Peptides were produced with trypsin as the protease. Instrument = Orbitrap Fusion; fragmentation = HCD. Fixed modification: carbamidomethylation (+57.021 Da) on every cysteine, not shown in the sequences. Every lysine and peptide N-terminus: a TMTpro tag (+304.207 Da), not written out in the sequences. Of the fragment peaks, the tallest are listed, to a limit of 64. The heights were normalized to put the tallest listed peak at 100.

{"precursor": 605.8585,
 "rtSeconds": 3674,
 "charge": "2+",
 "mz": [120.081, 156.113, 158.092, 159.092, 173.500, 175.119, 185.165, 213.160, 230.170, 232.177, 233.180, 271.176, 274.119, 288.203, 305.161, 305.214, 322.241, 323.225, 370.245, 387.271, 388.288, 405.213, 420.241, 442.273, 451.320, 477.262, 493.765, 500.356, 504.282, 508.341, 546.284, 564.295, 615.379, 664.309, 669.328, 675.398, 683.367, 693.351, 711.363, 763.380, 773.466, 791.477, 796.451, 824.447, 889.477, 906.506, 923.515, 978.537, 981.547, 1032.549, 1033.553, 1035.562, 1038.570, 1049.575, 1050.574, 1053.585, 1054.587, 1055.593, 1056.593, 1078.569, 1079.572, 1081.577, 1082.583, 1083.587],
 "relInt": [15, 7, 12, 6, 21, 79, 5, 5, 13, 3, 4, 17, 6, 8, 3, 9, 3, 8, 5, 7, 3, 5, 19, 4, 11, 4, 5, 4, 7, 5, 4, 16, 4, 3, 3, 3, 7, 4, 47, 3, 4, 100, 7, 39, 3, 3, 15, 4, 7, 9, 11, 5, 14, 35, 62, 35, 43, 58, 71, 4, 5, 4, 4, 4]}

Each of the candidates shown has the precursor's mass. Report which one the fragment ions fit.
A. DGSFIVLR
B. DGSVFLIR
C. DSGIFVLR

Option A, DGSFIVLR. The number of matched b and y ions is 11 for A, 7 for B and 8 for C.

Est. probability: 99%
Fragment matches: imm F at 120.081 | y1-17 at 158.092 | y1 at 175.119 | internal IV-28 at 185.165 | internal IV at 213.160 | y2-17 at 271.176 | y2 at 288.203 | cleaved tag at 305.214 | y3-17 at 370.245 | y3 at 387.271 | internal GSFI at 405.213 | b1 at 420.241 | b2 at 477.262 | y4 at 500.356 | b3-18 at 546.284 | b3 at 564.295 | a4 at 683.367 | b4-18 at 693.351 | b4 at 711.363 | y7-18 at 773.466 | y7 at 791.477 | a5 at 796.451 | b5 at 824.447 | b6 at 923.515